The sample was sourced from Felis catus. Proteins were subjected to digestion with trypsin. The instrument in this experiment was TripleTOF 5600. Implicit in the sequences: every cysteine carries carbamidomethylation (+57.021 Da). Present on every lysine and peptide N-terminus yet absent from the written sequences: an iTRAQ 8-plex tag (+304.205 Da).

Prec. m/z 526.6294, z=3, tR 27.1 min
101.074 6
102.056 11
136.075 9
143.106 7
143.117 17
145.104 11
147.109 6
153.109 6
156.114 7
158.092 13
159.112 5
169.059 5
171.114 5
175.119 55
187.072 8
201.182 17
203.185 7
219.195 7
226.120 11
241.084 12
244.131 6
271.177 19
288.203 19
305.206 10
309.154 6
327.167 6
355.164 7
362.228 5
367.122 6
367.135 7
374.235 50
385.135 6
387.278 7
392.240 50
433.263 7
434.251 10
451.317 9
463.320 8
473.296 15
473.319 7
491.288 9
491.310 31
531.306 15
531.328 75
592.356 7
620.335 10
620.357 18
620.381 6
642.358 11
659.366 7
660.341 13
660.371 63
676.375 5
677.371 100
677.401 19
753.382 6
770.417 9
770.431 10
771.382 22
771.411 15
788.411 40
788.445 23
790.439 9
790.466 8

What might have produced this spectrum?
SVEGLQEGSVLR (0.99)

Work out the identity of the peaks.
[(102.056, "imm(E)"), (143.117, "int(GL-CO)"), (158.092, "y1-NH3"), (169.059, "int(EG-H2O)"), (171.114, "int(GL)"), (175.119, "y1"), (187.072, "int(EG)"), (226.120, "int(GSV-H2O)"), (244.131, "int(GSV)"), (271.177, "y2-NH3"), (288.203, "y2"), (387.278, "y3"), (392.240, "b1"), (463.320, "a2"), (473.296, "b2-H2O"), (491.310, "b2"), (531.328, "y5"), (592.356, "a3"), (620.357, "b3"), (642.358, "y6-H2O"), (659.366, "b4-H2O"), (660.371, "y6"), (677.371, "b4"), (770.417, "y7-H2O"), (771.411, "y7-NH3"), (788.411, "y7"), (790.466, "b5")]

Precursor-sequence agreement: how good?
The mass error is -4.0 ppm, as the calculated m/z is 526.6315.

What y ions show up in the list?
y1, y2, y3, y5, y6 and y7.

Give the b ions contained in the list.
b1, b2, b3, b4 and b5.